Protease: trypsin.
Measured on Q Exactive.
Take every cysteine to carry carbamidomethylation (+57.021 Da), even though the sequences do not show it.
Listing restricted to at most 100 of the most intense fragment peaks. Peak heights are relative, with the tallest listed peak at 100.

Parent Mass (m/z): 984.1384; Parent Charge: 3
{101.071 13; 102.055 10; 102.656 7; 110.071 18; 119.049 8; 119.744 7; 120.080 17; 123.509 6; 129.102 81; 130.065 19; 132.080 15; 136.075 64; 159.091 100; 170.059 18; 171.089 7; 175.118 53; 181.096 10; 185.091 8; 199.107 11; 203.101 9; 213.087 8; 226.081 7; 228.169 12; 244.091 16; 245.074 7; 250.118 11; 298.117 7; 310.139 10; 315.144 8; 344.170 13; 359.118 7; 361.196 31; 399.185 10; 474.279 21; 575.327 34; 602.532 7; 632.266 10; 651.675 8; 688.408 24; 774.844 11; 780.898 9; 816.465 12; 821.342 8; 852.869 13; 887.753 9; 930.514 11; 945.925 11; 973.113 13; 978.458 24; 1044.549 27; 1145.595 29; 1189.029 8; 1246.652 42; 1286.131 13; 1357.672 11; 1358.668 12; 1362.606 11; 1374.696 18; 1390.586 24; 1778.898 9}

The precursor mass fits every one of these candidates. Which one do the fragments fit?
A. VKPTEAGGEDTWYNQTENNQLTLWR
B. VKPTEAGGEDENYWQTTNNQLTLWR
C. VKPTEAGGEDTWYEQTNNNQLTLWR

Option B, VKPTEAGGEDENYWQTTNNQLTLWR. The counts of b and y ions that match are 10 for A, 15 for B and 9 for C.

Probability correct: 98%
Fragment assignments: 159.091 imm(W), 136.075 imm(Y), 175.118 y1, 1246.652 y10, 575.327 y4, 361.196 y2, 1145.595 y9, 1044.549 y8, 1390.586 b13, 978.458 precursor-NH3(3+), 688.408 y5, 474.279 y3, 1374.696 y11, 244.091 EN internal, 852.869 b15(2+), 101.071 imm(Q), 344.170 y2-NH3, 816.465 y6, 1358.668 y11-NH3 iso1, 228.169 b2, 199.107 PT internal, 1357.672 y11-NH3, 1362.606 a13, 930.514 y7, 181.096 PT-H2O internal, 102.055 imm(E), 399.185 PTEA internal, 780.898 y12(2+), 203.101 TT internal, 185.091 TT-H2O internal, 315.144 WQ internal, 245.074 ED internal, 226.081 EN-H2O internal, 359.118 DEN internal